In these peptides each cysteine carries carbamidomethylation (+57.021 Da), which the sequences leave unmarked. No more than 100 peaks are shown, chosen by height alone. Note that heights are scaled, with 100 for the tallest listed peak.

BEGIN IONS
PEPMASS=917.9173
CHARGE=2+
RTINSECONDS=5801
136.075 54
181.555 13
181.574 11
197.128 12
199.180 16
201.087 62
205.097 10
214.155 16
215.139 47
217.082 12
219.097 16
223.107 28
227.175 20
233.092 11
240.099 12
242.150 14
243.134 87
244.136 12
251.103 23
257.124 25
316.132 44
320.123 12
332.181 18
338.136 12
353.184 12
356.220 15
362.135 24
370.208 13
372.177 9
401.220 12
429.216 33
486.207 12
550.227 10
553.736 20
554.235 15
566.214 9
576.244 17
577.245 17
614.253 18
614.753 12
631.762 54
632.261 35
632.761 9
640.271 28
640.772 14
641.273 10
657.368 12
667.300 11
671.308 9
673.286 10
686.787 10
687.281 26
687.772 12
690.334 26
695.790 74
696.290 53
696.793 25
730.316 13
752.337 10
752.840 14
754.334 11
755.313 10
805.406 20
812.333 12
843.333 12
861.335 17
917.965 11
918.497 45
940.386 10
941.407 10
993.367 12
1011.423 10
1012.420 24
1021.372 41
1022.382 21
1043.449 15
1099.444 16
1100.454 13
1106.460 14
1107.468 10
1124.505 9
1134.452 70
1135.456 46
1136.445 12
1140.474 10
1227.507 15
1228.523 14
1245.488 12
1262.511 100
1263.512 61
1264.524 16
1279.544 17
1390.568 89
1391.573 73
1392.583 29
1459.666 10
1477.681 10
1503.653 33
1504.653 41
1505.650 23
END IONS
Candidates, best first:
1. YSEADASHCIQQILEA | 99%
Molecular formula: C77H119N21O29S
Calculated mass: 1833.8203 Da
Intensity explained: 67%
Bonds covered: 9 of 15
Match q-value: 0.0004
Cleavage: one end was not made by the enzyme
Order not fixed by the main ion series: Y1-S2, E3-D5, A6-H8, E15-A16
Fragment annotation: y2+ 219.097, y3+ 332.181, b2+ 251.103, b5+ 566.214, b8+ 861.335, b9+ 1021.372, b10+ 1134.452, b11+ 1262.511, b11++ 631.762, b12+ 1390.568, b12++ 695.790, b13+ 1503.653, b13++ 752.337, y2-H2O+ 201.087, b2-H2O+ 233.092, b3-H2O+ 362.135, b8-H2O+ 843.333, b11-NH3+ 1245.488, b12-H2O++ 686.787, b12-NH3++ 687.281, a2+ 223.107, a9+ 993.367, a10+ 1106.460, int(IL-CO) 199.180, int(IQ-CO) 214.155, int(LE-CO) 215.139, int(SE) 217.082, int(IL) 227.175, int(IQ) 242.150, int(LE) 243.134, int(QQ) 257.124, int(ILE) 356.220, int(IQQ) 370.208, Y immonium 136.075, int(LE) 13C 244.136, b11++ 13C 632.261, b11++ 13C2 632.761, b12++ 13C 696.290, b12++ 13C2 696.793, b13++ 13C 752.840, b9+ 13C 1022.382, a10+ 13C 1107.468, b10+ 13C 1135.456, b11+ 13C 1263.512, b11+ 13C2 1264.524, b12+ 13C 1391.573, b12+ 13C2 1392.583, b13+ 13C 1504.653, b13+ 13C2 1505.650

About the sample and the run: The sample originates from Homo sapiens. Peptides were produced with chymotrypsin as the protease. Measured on Orbitrap Eclipse (HCD).